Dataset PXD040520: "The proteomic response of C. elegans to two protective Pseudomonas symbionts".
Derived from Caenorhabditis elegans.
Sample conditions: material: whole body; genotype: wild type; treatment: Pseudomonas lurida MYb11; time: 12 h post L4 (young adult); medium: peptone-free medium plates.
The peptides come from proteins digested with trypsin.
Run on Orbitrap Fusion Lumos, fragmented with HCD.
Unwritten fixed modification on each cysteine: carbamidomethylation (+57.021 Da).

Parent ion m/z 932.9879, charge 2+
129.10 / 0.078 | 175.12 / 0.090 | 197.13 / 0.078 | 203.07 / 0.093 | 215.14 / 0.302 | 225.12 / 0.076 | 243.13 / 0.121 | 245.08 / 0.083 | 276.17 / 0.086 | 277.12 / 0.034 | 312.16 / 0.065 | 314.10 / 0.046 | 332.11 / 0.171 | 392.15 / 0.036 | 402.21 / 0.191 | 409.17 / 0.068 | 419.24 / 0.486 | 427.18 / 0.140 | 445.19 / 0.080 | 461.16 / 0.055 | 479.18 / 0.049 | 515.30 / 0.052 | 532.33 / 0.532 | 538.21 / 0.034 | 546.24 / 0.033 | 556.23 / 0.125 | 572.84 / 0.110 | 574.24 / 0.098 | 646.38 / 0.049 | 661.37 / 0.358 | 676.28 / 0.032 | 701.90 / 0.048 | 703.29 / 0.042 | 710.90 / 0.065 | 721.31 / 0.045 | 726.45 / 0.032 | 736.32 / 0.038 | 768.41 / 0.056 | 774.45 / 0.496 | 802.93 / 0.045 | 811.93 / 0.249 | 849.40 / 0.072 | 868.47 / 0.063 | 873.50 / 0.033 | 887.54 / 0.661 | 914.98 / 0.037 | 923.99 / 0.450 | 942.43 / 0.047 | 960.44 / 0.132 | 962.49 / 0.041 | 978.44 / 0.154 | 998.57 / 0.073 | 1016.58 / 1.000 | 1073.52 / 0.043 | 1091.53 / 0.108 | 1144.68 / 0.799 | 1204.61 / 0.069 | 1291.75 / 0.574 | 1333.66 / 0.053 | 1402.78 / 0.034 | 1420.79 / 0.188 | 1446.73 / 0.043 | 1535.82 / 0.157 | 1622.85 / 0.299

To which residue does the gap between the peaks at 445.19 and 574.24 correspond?
Gap: 129.05 | Match: glutamate (E) | Residue mass: 129.04

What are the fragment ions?
175.12 y1 +R, 419.24 y3 +PF, 532.33 y4 +L, 661.37 y5 +E, 774.45 y6 +L, 887.54 y7 +L, 1016.58 y8 +E, 1144.68 y9 +K, 572.84 y9 2+, 1291.75 y10 +F, 646.38 y10 2+, 1420.79 y11 +E, 710.90 y11 2+, 1535.82 y12 +D, 768.41 y12 2+, 1622.85 y13 +S, 811.93 y13 2+, 868.47 y14 2+ +L, 243.13 b2 +EL, 445.19 b4 +SD, 574.24 b5 +E, 721.31 b6 +F, 849.40 b7 +K, 978.44 b8 +E, 1091.53 b9 +L, 1204.61 b10 +L, 1333.66 b11 +E, 1446.73 b12 +L, 402.21 y3-NH3, 515.30 y4-NH3, 998.57 y8-H2O, 1402.78 y11-H2O, 802.93 y13-H2O 2+, 225.12 b2-H2O, 312.16 b3-H2O, 427.18 b4-H2O, 556.23 b5-H2O, 703.29 b6-H2O, 960.44 b8-H2O, 1073.52 b9-H2O, 215.14 a2, 546.24 a5, 923.99 precursor-H2O 2+, 203.07 internal-SD, 245.08 internal-DE, 276.17 internal-FK, 277.12 internal-EF, 314.10 internal-SDE-H2O, 332.11 internal-SDE, 392.15 internal-DEF, 479.18 internal-SDEF

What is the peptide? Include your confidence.
ELSDEFKELLELPFR
Confidence in the match: 99%
Other candidates: n/a

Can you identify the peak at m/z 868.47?
The signal at m/z 868.47 is annotated y14 2+: the last 14 residues (LSDEFKELLELPFR), charge 2+.

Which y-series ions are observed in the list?
y1, y3, y4, y5, y6, y7, y8, y9, y10, y11, y12, y13 and y14.

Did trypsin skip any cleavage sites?
No cut occurred after K7, so the count is 1.

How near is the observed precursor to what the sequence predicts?
Calc. m/z 932.9882, error -0.3 ppm.